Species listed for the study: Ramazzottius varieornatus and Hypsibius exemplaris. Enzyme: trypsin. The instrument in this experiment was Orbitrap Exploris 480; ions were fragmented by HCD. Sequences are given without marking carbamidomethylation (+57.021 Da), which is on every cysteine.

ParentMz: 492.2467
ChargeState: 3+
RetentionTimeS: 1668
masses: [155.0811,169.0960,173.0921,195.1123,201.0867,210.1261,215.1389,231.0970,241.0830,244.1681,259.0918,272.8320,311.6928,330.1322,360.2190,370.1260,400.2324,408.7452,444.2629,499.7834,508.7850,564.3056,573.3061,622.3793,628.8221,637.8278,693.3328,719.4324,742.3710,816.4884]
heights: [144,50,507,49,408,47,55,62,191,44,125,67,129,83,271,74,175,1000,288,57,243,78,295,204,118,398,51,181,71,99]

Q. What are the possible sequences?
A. AEEEEAPPPPRPR
Estimated probability: 0.99
Also possible: -

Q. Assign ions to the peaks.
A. internal-AP 169.0960 | a2 173.0921 | internal-PP 195.1123 | b2 201.0867 | internal-EE-CO 231.0970 | internal-EE-H2O 241.0830 | internal-EE 259.0918 | y5++ 311.6928 | b3 330.1322 | y6++ 360.2190 | y7-NH3++ 400.2324 | y7++ 408.7452 | y8++ 444.2629 | y9-H2O++ 499.7834 | y9++ 508.7850 | y10-H2O++ 564.3056 | y10++ 573.3061 | y5 622.3793 | y11-H2O++ 628.8221 | y11++ 637.8278 | y6 719.4324 | y7 816.4884

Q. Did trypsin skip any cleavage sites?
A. No, none.

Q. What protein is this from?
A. Uncharacterized protein (RvY_01122-1, A0A1D1UMC8, Ramazzottius varieornatus), residues 78 to 90.

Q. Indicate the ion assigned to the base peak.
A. The peak at m/z 408.7452 comes from y7++, that is, the last 7 residues (PPPPRPR), charge 2+.

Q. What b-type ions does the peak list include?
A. b2 and b3.